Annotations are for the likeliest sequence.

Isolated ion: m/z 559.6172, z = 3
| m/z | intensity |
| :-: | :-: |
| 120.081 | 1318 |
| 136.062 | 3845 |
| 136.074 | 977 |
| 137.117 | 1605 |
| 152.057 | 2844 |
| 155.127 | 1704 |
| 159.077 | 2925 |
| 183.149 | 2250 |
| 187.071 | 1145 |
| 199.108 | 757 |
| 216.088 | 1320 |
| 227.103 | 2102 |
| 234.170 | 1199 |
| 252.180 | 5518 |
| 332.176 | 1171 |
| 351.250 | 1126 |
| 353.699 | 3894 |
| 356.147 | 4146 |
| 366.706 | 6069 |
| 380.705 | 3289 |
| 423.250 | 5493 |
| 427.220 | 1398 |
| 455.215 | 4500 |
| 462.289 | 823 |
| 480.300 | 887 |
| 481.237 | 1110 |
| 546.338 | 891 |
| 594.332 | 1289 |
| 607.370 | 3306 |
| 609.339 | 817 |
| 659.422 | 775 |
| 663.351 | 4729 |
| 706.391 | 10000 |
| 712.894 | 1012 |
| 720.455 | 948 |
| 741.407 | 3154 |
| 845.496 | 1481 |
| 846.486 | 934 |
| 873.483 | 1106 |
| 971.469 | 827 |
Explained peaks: 155.127 is y1 +K(+8) | 252.180 is y2 +P | 351.250 is y3 +V | 480.300 is y4 +E | 609.339 is y5 +E | 706.391 is y6 +P | 353.699 is y6++ | 187.071 is b2 +DA | 481.237 is b4 +QR(+10) | 594.332 is b5 +L | 971.469 is b8 +S(ph)PI | 137.117 is y1-H2O | 234.170 is y2-H2O | 462.289 is y4-H2O | 663.351 is b6-H3PO4 | 332.176 is b6-H3PO4++ | 380.705 is b7-H3PO4++ | 873.483 is b8-H3PO4 | 712.894 is b13-H3PO4++ | 159.077 is a2 | 199.108 is internal-PE-CO | 227.103 is internal-PE | 356.147 is internal-PEE | 455.215 is internal-PEEV
Rank 1: DAQR(+10)LS(ph)PIPEEVPK(+8)
Probability: 0.99
Modified residues: a heavy SILAC label on R4, phosphorylation on S6 and a heavy SILAC label on K14
Calculated mass: 1675.8301 Da
Error: -0.2 ppm
Share of listed intensity explained: 61%
Protein's organism: Homo sapiens
Precursor neutral mass: 1675.830 Da

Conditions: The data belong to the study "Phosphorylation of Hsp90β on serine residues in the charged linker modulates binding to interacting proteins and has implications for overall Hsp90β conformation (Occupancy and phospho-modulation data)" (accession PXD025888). Organism(s): Homo sapiens. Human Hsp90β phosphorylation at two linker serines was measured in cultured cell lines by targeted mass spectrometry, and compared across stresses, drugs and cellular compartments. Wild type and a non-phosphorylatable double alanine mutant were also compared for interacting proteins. The spectra were recorded on Orbitrap Fusion.